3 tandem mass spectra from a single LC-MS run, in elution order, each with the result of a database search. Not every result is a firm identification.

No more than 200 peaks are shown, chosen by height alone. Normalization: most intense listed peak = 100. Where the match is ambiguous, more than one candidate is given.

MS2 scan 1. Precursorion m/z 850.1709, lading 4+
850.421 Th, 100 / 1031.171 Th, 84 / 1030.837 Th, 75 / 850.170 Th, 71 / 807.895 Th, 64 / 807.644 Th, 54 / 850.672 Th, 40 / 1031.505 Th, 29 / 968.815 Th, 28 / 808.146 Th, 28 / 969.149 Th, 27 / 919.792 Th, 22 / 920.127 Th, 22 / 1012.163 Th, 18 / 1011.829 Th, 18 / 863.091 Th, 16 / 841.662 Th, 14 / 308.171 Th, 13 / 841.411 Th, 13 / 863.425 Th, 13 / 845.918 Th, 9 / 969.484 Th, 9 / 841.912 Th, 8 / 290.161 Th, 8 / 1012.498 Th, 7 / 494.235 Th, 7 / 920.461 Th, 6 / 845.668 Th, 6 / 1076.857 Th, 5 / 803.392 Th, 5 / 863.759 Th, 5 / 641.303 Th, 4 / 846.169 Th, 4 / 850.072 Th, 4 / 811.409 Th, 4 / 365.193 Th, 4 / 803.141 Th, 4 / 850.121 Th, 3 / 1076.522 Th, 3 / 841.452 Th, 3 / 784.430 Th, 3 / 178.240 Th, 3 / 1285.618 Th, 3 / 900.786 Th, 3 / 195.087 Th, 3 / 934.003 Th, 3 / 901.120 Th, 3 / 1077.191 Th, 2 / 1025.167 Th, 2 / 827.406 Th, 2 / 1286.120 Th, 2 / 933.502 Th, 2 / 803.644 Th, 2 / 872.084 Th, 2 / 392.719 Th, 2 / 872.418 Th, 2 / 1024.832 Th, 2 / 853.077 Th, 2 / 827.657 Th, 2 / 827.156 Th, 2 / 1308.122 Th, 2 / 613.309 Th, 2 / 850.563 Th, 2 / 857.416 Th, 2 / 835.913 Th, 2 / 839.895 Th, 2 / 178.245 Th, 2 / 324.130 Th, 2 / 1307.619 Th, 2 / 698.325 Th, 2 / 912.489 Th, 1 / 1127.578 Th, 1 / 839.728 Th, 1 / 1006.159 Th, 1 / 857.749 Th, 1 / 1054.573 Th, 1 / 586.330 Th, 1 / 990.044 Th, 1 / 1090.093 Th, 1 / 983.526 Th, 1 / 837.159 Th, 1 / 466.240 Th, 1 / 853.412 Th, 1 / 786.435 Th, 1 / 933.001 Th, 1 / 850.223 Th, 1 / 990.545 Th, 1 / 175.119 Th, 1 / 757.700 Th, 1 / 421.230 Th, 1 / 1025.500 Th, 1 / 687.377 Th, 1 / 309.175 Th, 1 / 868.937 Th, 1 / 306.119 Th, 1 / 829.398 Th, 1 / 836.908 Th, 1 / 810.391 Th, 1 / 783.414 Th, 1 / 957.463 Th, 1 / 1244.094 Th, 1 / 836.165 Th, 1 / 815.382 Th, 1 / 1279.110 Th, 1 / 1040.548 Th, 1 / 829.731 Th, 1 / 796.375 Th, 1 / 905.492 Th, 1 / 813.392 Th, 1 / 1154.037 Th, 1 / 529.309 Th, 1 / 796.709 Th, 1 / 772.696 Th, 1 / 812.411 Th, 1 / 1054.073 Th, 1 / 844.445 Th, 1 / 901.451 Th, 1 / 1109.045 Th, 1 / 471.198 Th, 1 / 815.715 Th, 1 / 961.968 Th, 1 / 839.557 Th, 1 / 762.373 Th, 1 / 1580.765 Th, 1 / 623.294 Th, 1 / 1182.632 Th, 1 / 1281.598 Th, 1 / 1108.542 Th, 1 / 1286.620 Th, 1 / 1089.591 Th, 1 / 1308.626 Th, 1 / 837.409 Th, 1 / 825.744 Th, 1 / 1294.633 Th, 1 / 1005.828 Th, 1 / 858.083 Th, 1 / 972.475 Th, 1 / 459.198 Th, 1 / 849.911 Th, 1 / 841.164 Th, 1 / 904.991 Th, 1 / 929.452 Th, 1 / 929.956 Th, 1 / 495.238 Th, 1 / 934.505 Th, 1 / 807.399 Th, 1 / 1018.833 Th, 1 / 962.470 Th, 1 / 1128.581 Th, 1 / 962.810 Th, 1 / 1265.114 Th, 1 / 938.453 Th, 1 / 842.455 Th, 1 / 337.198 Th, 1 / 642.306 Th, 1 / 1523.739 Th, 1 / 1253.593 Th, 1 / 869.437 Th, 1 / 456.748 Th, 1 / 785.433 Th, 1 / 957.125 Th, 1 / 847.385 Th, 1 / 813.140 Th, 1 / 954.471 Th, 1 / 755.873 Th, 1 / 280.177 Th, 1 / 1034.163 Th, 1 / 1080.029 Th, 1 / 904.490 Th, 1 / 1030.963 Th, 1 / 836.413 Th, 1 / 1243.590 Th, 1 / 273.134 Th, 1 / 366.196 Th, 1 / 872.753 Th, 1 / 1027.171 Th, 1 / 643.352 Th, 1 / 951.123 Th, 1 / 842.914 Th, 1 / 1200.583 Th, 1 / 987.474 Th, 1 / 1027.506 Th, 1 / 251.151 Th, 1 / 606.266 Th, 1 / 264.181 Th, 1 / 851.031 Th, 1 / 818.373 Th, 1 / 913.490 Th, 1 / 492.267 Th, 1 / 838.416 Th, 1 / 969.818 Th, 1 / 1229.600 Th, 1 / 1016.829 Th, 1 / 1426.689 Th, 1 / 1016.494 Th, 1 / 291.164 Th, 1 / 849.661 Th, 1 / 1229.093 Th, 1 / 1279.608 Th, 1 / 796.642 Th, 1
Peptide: GLHGEFGLP(+15.99)GP(+15.99)AGPRGERGPP(+15.99)GESGAAGPTGPIGSR (30%); alternatively GLHGEFGLP(+15.99)GPAGP(+15.99)RGERGPP(+15.99)GESGAAGPTGPIGSR (25%); alternatively GLHGEFGLP(+15.99)GPAGPRGERGP(+15.99)P(+15.99)GESGAAGPTGPIGSR (5%); alternatively something unlisted (40%)
These differ only in where the modification sits.
What each peak is, taking the likeliest candidate:
| m/z | ion |
|---|---|
| 175.119 | y1 |
| 529.309 | y5 |
| 586.330 | y6 |
| 687.377 | y7 |
| 784.430 | y8 |
| 392.719 | y8(2+) |
| 841.452 | y9 |
| 421.230 | y9(2+) |
| 912.489 | y10 |
| 456.748 | y10(2+) |
| 983.526 | y11 |
| 492.267 | y11(2+) |
| 1040.548 | y12 |
| 1127.578 | y13 |
| 1426.689 | y16 |
| 1523.739 | y17 |
| 762.373 | y17(2+) |
| 1580.765 | y18 |
| 868.937 | y19(2+) |
| 961.968 | y21(2+) |
| 863.091 | y28(3+) |
| 900.786 | y29(3+) |
| 919.792 | y30(3+) |
| 968.815 | y31(3+) |
| 1011.829 | y32(3+) |
| 1030.837 | y33(3+) |
| 1076.522 | y34(3+) |
| 807.644 | y34(4+) |
| 835.913 | y35(4+) |
| 308.171 | b3 |
| 365.193 | b4 |
| 494.235 | b5 |
| 641.303 | b6 |
| 698.325 | b7 |
| 811.409 | b8 |
| 757.700 | b23(3+) |
| 1243.590 | b26(2+) |
| 829.398 | b26(3+) |
| 1279.110 | b27(2+) |
| 853.077 | b27(3+) |
| 1307.619 | b28(2+) |
| 872.084 | b28(3+) |
| 957.125 | b31(3+) |
| 1027.171 | b33(3+) |
| 1080.029 | y23-17(2+) |
| 1108.542 | y24-17(2+) |
| 1200.583 | y26-17(2+) |
| 1229.093 | y27-17(2+) |
| 1285.618 | y28-17(2+) |
| 290.161 | b3-18 |
| 623.294 | b6-18 |
| 929.452 | b19-17(2+) |
| 280.177 | a3 |
| 337.198 | a4 |
| 466.240 | a5 |
| 613.309 | a6 |
| 783.414 | a8 |
| 845.668 | precursor-18(4+) |
| 845.918 | precursor-17(4+) |
| 850.170 | precursor(4+) |
| 195.087 | internal-HG |
| 251.151 | internal-LH |
| 306.119 | internal-HGE-18 |
| 324.130 | internal-HGE |
| 471.198 | internal-HGEF |
| 291.164 | b3-18 M+1 |
| 309.175 | b3 M+1 |
| 366.196 | b4 M+1 |
| 495.238 | b5 M+1 |
| 642.306 | b6 M+1 |
| 785.433 | y8 M+1 |
| 807.895 | y34(4+) M+1 |
| 808.146 | y34(4+) M+2 |
| 812.411 | b8 M+1 |
| 829.731 | b26(3+) M+1 |
| 836.165 | y35(4+) M+1 |
| 836.413 | y35(4+) M+2 |
| 842.455 | y9 M+1 |
| 846.169 | precursor-17(4+) M+1 |
| 850.421 | precursor(4+) M+1 |
| 850.672 | precursor(4+) M+2 |
| 853.412 | b27(3+) M+1 |
| 863.425 | y28(3+) M+1 |
| 863.759 | y28(3+) M+2 |
| 869.437 | y19(2+) M+1 |
| 872.418 | b28(3+) M+1 |
| 872.753 | b28(3+) M+2 |
| 901.120 | y29(3+) M+1 |
| 901.451 | y29(3+) M+2 |
| 913.490 | y10 M+1 |
| 920.127 | y30(3+) M+1 |
| 920.461 | y30(3+) M+2 |
| 929.956 | b19-17(2+) M+1 |
| 957.463 | b31(3+) M+1 |
| 962.470 | y21(2+) M+1 |
| 969.149 | y31(3+) M+1 |
| 969.484 | y31(3+) M+2 |
| 969.818 | y31(3+) M+3 |
| 1012.163 | y32(3+) M+1 |
| 1012.498 | y32(3+) M+2 |
| 1027.506 | b33(3+) M+1 |
| 1031.171 | y33(3+) M+1 |
| 1031.505 | y33(3+) M+2 |
| 1076.857 | y34(3+) M+1 |
| 1077.191 | y34(3+) M+2 |
| 1109.045 | y24-17(2+) M+1 |
| 1128.581 | y13 M+1 |
| 1229.600 | y27-17(2+) M+1 |
| 1244.094 | b26(2+) M+1 |
| 1279.608 | b27(2+) M+1 |
| 1286.120 | y28-17(2+) M+1 |
| 1286.620 | y28-17(2+) M+2 |
| 1308.122 | b28(2+) M+1 |
| 1308.626 | b28(2+) M+2 |

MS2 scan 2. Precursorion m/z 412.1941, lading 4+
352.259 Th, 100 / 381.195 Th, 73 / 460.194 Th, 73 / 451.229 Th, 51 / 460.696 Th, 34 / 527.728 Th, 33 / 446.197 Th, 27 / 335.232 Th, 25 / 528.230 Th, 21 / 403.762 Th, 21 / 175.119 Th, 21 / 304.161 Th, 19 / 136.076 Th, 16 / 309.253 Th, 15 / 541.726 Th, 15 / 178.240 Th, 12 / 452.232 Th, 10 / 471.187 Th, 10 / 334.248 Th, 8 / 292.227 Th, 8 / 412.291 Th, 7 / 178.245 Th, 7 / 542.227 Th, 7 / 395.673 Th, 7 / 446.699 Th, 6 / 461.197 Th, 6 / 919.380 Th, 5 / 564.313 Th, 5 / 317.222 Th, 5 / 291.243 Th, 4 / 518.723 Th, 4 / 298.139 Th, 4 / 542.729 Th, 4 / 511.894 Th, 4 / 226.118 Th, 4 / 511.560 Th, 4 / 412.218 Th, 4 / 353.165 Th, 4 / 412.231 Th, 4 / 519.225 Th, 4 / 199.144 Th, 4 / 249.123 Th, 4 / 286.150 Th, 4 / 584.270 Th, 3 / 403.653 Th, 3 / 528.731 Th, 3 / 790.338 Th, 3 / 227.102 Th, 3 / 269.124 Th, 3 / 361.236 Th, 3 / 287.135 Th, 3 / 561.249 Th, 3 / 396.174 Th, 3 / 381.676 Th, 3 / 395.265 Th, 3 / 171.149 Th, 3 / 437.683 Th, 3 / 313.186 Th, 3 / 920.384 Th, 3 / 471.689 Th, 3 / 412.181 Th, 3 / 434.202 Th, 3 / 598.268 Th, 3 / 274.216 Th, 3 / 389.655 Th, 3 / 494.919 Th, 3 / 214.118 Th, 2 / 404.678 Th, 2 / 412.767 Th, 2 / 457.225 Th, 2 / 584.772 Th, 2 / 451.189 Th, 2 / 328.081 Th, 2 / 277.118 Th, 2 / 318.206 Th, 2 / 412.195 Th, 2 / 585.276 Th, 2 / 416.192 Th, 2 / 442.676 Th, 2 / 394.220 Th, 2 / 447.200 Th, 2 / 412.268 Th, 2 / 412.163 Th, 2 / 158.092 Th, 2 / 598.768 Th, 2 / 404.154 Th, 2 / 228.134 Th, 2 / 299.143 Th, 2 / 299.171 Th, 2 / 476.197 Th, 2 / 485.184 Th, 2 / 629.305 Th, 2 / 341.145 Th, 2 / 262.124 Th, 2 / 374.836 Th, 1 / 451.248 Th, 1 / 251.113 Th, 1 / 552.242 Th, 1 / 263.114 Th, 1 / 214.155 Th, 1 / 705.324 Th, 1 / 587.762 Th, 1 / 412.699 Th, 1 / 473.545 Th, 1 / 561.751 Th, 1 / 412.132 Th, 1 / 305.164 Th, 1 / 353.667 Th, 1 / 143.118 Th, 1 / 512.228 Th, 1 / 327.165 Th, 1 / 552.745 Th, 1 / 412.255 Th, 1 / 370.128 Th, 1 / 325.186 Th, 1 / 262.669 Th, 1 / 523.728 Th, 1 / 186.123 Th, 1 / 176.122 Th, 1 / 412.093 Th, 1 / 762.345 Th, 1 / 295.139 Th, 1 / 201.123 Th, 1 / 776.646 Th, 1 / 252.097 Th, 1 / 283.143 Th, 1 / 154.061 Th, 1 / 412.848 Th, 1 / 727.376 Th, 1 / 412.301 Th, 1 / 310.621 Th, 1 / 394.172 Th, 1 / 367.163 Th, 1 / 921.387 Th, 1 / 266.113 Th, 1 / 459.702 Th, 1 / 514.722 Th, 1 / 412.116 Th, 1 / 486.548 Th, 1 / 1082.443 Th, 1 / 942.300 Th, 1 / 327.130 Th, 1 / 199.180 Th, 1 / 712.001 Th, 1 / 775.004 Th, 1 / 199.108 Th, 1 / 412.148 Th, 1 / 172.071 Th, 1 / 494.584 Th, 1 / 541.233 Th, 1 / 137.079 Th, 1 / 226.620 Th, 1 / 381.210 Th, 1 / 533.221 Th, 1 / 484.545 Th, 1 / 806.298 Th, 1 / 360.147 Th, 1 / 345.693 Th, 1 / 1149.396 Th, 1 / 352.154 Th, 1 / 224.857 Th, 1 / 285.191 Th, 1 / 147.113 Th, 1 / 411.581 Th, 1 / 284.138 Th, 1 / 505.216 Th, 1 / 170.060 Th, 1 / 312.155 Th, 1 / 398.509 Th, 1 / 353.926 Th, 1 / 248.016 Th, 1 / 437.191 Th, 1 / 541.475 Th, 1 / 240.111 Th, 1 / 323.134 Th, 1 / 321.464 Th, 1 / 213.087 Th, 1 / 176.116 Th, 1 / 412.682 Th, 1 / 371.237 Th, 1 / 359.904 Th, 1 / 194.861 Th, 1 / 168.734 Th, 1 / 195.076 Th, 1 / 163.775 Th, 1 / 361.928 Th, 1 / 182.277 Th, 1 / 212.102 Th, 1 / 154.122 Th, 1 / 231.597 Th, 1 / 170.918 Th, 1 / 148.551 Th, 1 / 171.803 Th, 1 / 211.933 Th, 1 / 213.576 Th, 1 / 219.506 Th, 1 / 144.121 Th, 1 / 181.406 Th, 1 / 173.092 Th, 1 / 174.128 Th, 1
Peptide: LGGPEAGLGEYLFER with a calcium ion in place of two protons (+37.947 Da); the site is not settled (90%)
What each peak is:
| m/z | ion |
|---|---|
| 175.119 | y1 |
| 304.161 | y2 |
| 451.229 | y3 |
| 226.118 | y3(2+) |
| 564.313 | y4 |
| 727.376 | y5 |
| 457.225 | y7(2+) |
| 228.134 | b3 |
| 325.186 | b4 |
| 790.338 | b9 |
| 919.380 | b10 |
| 1082.443 | b11 |
| 158.092 | y1-17 |
| 286.150 | y2-18 |
| 287.135 | y2-17 |
| 434.202 | y3-17 |
| 143.118 | a2 |
| 762.345 | a9 |
| 412.195 | precursor(4+) |
| 212.102 | internal-GGP |
| 299.171 | internal-AGLG |
| 136.076 | immonium Y |
| 137.079 | immonium Y M+1 |
| 176.122 | y1 M+1 |
| 226.620 | y3(2+) M+1 |
| 305.164 | y2 M+1 |
| 452.232 | y3 M+1 |
| 920.384 | b10 M+1 |
| 921.387 | b10 M+2 |

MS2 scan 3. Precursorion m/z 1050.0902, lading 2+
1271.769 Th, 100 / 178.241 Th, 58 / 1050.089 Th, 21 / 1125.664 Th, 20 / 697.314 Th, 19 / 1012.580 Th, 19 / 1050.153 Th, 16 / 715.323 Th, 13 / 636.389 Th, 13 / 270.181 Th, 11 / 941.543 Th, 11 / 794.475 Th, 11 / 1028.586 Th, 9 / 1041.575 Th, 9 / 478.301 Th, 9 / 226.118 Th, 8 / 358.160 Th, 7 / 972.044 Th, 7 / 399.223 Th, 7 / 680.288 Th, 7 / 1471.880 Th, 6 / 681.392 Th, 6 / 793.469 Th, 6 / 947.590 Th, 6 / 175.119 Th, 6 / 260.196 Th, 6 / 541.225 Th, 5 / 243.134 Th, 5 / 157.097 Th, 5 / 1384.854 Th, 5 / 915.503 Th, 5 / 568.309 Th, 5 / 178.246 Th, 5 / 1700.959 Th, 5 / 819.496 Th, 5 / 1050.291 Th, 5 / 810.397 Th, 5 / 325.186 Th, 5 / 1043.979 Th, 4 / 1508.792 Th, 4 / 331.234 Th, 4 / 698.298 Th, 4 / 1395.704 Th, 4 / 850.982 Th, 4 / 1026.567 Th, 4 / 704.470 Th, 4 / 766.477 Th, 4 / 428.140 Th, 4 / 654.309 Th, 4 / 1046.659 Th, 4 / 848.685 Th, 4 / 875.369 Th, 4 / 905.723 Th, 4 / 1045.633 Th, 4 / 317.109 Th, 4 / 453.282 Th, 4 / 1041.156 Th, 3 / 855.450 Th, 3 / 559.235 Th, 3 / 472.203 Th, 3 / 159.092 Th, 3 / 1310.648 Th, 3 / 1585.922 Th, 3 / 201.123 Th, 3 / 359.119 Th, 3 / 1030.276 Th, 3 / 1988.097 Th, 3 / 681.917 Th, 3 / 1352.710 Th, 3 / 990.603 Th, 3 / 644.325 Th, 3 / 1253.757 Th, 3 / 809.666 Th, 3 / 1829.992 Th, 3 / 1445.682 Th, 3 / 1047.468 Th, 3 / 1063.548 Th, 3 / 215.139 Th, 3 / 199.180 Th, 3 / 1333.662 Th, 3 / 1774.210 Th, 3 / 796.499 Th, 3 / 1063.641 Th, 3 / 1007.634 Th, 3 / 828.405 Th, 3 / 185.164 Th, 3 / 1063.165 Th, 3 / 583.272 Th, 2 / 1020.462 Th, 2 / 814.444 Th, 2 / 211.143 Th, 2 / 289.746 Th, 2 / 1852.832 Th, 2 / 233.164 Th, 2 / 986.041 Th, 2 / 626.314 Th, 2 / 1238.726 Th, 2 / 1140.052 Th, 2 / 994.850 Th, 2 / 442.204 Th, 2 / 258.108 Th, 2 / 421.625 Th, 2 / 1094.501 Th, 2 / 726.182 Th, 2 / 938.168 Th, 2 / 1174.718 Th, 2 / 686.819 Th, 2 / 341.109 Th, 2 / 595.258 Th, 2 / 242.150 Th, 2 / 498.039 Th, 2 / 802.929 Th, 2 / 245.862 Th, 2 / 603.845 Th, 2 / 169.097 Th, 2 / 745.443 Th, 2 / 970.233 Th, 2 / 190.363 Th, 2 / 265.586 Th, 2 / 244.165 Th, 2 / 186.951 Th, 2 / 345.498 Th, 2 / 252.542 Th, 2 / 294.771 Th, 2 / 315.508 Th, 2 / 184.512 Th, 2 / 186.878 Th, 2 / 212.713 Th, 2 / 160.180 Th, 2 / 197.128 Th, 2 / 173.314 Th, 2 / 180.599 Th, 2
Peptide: (+43.01)-ILEDNSIPQVKDIIFAIK (90%)
Chemical formula: C96H159N23O29
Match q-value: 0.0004
What each peak is:
| m/z | ion |
|---|---|
| 260.196 | y2 |
| 331.234 | y3 |
| 478.301 | y4 |
| 704.470 | y6 |
| 819.496 | y7 |
| 947.590 | y8 |
| 1046.659 | y9 |
| 1174.718 | y10 |
| 1271.769 | y11 |
| 636.389 | y11(2+) |
| 1384.854 | y12 |
| 1471.880 | y13 |
| 1585.922 | y14 |
| 793.469 | y14(2+) |
| 1700.959 | y15 |
| 850.982 | y15(2+) |
| 1829.992 | y16 |
| 915.503 | y16(2+) |
| 972.044 | y17(2+) |
| 157.097 | b1 |
| 270.181 | b2 |
| 399.223 | b3 |
| 715.323 | b6 |
| 828.405 | b7 |
| 1395.704 | b12 |
| 1508.792 | b13 |
| 1253.757 | y11-18 |
| 697.314 | b6-18 |
| 698.298 | b6-17 |
| 810.397 | b7-18 |
| 802.929 | b14-17(2+) |
| 1041.575 | precursor-17(2+) |
| 1050.089 | precursor(2+) |
| 201.123 | internal-SI |
| 211.143 | internal-IP |
| 215.139 | internal-LE-28 |
| 226.118 | internal-PQ |
| 243.134 | internal-LE |
| 317.109 | internal-DNS |
| 325.186 | internal-PQV |
| 341.109 | internal-EDN-18 |
| 358.160 | internal-LED |
| 359.119 | internal-EDN |
| 453.282 | internal-PQVK |
| 472.203 | internal-LEDN |
| 568.309 | internal-PQVKD |
| 681.392 | internal-PQVKDI |

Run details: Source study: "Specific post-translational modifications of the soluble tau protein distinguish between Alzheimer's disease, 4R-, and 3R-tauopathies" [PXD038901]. Material from Homo sapiens was analysed. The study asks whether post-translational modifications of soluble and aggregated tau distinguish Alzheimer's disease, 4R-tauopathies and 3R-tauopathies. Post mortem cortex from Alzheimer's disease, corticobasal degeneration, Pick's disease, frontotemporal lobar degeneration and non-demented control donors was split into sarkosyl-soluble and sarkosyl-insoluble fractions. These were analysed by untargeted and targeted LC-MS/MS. Sample conditions: material: post mortem brain cortex. The protease used was trypsin. Peptides were fragmented with HCD and the spectra were recorded on Orbitrap Fusion Lumos.